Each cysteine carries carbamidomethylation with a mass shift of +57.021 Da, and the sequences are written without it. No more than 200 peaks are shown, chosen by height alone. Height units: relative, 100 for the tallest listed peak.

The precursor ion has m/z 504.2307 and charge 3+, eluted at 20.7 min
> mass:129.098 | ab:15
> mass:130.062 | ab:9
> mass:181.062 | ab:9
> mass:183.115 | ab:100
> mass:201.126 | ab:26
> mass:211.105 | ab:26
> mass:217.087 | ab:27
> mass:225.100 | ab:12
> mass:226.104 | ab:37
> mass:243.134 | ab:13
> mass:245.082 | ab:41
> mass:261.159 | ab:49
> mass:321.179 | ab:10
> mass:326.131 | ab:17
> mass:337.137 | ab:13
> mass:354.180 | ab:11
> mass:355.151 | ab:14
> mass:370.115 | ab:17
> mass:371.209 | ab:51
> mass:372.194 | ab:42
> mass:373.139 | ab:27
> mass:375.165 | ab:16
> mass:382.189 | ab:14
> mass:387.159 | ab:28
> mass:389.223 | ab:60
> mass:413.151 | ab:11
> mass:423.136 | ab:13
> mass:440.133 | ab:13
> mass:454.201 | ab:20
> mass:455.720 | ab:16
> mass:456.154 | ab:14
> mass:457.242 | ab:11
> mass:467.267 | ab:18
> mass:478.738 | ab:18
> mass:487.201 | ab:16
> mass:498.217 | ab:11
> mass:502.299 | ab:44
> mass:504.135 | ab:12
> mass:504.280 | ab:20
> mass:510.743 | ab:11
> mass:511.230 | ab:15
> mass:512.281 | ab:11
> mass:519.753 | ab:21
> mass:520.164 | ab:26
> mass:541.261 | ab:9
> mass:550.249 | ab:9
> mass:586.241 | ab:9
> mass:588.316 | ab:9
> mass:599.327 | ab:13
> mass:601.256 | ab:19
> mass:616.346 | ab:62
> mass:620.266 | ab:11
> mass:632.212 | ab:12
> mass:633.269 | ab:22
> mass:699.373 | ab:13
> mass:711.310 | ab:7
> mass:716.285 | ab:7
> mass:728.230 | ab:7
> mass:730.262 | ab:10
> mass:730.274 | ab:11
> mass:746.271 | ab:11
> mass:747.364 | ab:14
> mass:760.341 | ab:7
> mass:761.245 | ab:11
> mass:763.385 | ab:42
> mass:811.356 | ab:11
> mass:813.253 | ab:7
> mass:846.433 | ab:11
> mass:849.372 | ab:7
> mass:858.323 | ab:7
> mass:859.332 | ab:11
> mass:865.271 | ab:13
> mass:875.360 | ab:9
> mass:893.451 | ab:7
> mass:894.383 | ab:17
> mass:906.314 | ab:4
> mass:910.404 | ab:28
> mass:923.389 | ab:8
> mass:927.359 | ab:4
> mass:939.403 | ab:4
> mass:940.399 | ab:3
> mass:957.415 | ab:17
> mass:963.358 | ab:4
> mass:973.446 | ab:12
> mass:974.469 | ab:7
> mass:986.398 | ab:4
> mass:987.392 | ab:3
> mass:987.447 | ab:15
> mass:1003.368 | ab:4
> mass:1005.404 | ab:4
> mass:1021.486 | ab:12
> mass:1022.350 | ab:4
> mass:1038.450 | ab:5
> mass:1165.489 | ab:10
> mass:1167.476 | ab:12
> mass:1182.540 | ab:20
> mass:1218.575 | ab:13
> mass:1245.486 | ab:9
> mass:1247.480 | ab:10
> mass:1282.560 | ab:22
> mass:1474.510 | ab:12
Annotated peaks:
y2	261.159
y3	389.223
y4	502.299
y5	616.346
y6	763.385
y6++	382.189
y7	910.404
y7++	455.720
y8++	519.753
y10	1282.560
b5	601.256
y3-H2O	371.209
y3-NH3	372.194
y5-NH3	599.327
y8-NH3++	511.230
y10-NH3++	633.269
b2-H2O	211.105
b3-H2O	326.131
b6-H2O	730.274
a2	201.126
parent-H2O+++	498.217
int DEQ	373.139
Best candidate: EVDEQM[Oxidation]M[Oxidation]NIQNK
ID confidence: 99%
Alternatives: none in contention
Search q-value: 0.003
Observed mass: 1509.670 Da

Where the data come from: Source species: Arabidopsis thaliana. Proteins were digested with trypsin. The spectra were recorded on TripleTOF 5600.